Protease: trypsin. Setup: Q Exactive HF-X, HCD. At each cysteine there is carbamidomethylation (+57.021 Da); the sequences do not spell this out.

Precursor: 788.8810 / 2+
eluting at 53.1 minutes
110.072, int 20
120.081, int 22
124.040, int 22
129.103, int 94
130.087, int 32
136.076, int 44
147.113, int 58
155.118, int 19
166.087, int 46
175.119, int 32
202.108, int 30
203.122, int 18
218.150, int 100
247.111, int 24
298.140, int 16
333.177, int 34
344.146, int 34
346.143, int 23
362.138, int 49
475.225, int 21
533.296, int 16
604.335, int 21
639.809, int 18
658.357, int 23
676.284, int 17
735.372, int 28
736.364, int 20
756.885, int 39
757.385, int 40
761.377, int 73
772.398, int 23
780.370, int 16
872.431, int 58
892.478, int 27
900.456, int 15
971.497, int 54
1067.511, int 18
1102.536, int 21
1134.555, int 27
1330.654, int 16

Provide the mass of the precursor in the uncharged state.
1575.747 Da [(m/z − 1.00728) × 2].

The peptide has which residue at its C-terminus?
K = lysine.

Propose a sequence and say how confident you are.
VM[+15.9949]DLMVHMATVDAK
Chance of being right: 0.99

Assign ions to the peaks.
110.07: Imm-H; 129.10: y1-H2O; 130.09: y1-NH3; 147.11: y1; 218.15: y2; 247.11: b2; 298.14: b3-CH4SO; 333.18: y3; 362.14: b3; 475.23: b4; 533.30: y5; 604.34: y6; 735.37: y7; 756.89: parent-CH4SO^2+; 757.39: parent-CH4SO^2+ M+1; 780.37: parent-NH3^2+; 872.43: y8; 971.50: y9; 1102.54: y10; 1330.65: y12

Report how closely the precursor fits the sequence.
theoretical_mz=788.8802; error=+1.0 ppm.